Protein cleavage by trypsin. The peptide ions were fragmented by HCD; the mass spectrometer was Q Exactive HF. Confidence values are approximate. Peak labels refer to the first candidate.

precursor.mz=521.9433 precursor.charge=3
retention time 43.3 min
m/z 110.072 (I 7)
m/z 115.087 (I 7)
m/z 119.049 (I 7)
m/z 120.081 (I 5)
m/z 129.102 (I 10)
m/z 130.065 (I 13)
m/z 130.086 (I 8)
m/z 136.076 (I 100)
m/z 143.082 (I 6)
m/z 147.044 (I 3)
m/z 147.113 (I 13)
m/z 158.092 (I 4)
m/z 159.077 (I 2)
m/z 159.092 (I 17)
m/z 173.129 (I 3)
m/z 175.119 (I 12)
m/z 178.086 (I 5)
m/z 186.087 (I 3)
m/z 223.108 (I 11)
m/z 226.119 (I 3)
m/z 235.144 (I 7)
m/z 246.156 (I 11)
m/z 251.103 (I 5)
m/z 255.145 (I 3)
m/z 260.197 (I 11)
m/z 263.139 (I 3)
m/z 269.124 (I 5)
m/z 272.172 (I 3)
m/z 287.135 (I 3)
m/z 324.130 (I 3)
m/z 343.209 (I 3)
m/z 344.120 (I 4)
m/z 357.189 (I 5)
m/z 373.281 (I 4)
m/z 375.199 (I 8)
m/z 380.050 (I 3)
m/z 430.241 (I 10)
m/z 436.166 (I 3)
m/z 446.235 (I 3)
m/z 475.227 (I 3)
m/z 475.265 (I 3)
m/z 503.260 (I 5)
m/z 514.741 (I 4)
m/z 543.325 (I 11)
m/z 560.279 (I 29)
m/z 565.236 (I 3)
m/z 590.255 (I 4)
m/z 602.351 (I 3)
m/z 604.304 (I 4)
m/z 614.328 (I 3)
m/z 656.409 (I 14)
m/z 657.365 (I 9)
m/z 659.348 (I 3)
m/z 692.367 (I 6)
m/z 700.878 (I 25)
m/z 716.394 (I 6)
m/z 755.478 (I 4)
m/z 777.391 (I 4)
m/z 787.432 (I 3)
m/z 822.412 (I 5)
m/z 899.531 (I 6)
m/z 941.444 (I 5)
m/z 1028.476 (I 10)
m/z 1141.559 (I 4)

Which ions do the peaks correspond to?
147.113 is y1 +K, 260.197 is y2 +L, 373.281 is y3 +I, 602.351 is y5 +ND, 716.394 is y6 +N, 787.432 is y7 +A, 657.365 is y11++, 700.878 is y12++ +S, 251.103 is b2 +YS, 777.391 is b6, 129.102 is y1-H2O, 130.086 is y1-NH3, 692.367 is y12-NH3++, 503.260 is b4-NH3, 223.108 is a2, 158.092 is internal AN-CO, 186.087 is internal AN, 344.120 is internal NND, 136.076 is imm. Y

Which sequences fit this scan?
YSLRQEANNDILK
Match confidence: 0.99

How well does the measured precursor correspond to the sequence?
m/z calculated: 521.9424. Resulting error: +1.8 ppm.

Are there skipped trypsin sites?
Missed after R4; count 1.

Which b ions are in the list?
b2 and b6.

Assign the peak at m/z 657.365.
That's y11++ at m/z 657.365, in other words the last 11 residues (LRQEANNDILK), charge 2+.